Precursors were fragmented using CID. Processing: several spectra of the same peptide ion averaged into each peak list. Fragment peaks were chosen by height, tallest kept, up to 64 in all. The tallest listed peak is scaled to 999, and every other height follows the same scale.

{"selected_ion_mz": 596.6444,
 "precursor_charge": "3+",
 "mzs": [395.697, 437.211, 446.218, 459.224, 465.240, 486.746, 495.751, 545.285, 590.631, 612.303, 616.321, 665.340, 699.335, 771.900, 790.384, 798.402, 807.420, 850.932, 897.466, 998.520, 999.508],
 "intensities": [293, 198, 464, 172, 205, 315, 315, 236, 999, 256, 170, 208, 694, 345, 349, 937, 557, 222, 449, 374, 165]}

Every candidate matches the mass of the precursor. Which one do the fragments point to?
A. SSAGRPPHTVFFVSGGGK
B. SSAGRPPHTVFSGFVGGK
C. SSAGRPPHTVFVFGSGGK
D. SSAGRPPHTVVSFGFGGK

Candidate D, SSAGRPPHTVVSFGFGGK.

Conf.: 99%
Annotated peaks: b8++ 395.697, b9-H2O++ 437.211, b9++ 446.218, b5+ 459.224, y5+ 465.240, b10-H2O++ 486.746, b10++ 495.751, b11++ 545.285, precursor-H2O+++ 590.631, y6+ 612.303, y13++ 665.340, y7+ 699.335, y15++ 771.900, b8+ 790.384, y8+ 798.402, y16++ 807.420, y17++ 850.932, y9+ 897.466, y10+ 998.520, y10+ isotope 999.508